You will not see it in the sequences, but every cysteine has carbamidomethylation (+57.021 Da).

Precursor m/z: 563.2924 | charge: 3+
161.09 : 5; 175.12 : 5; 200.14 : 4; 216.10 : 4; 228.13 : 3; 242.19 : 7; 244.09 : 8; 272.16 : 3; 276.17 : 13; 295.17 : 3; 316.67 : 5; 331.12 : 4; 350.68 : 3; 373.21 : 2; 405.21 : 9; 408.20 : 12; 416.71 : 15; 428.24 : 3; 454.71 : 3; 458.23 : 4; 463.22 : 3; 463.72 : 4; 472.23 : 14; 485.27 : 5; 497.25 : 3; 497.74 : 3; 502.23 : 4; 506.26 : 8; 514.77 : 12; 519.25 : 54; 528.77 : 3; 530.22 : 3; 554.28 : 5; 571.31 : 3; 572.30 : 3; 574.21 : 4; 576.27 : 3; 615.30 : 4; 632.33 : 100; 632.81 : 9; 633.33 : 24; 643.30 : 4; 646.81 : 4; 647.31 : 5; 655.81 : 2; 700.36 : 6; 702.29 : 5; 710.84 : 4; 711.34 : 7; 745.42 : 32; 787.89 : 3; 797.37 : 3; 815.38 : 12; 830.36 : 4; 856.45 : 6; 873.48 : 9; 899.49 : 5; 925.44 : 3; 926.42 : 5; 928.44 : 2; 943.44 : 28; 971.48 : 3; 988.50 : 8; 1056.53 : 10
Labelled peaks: y1 +R = 175.12; y2 +T = 276.17; y3 +E = 405.21; y4 +N = 519.25; y5 +L = 632.33; y5++ = 316.67; y6 +I = 745.42; y6++ = 373.21; y7 +Q = 873.48; y8 +D = 988.50; y14++ = 787.89; b2 +LK = 242.19; b5 +DGA = 485.27; b6 +S = 572.30; b7 +Q = 700.36; b7++ = 350.68; b8 +D = 815.38; b8++ = 408.20; b9 +Q = 943.44; b9++ = 472.23; b10 +I = 1056.53; b10++ = 528.77; y4-NH3 = 502.23; y5-NH3 = 615.30; y7-NH3 = 856.45; y7-H2O++ = 428.24; y8-NH3 = 971.48; b8-H2O = 797.37; b9-H2O = 925.44; b9-NH3 = 926.42; b9-H2O++ = 463.22; b9-NH3++ = 463.72; b12-H2O++ = 633.33; LN-CO internal = 200.14; SQ internal = 216.10; LN internal = 228.13; QD internal = 244.09; SQD internal = 331.12
Top candidate: LKDGASQDQILNETR (confident, 99%)
PTMs: none; Formula: C69H118N22O27; Calculated mass: 1686.8537 Da; Error: +1.0 ppm; Observed mass: 1686.855 Da; Order not fixed by the main ion series: D3-A5

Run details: Origin (species): Arabidopsis thaliana. The proteins were cleaved with trypsin.